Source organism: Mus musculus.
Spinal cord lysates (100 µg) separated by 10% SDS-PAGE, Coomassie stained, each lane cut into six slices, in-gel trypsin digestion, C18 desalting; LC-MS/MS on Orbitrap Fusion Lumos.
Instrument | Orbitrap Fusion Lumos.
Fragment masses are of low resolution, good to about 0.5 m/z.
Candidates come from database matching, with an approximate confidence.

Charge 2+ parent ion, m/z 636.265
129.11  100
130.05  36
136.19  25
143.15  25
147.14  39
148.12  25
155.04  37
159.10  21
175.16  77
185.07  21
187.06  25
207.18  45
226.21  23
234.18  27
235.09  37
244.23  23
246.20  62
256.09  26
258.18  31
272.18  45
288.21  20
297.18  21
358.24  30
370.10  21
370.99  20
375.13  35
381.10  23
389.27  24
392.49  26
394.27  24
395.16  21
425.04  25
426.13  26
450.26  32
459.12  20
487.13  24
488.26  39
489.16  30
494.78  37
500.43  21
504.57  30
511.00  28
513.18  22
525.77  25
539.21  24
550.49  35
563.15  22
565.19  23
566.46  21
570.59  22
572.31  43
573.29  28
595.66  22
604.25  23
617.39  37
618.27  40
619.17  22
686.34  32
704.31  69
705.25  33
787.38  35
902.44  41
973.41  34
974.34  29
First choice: M(+15.99)SADM(+15.99)SEIEAR, 0.99
PTMs: oxidation on M1 and oxidation on M5 | Formula: C48H82N14O22S2 | Theoretical neutral mass: 1270.5170 Da | Intensity explained: 23%
Interpreted peaks: 175.16 is y1 | 207.18 is a2 | 235.09 is b2 | 246.20 is y2 | 288.21 is b3-H2O | 375.13 is y3 | 488.26 is y4 | 617.39 is y5 | 704.31 is y6 | 705.25 is y6 M+1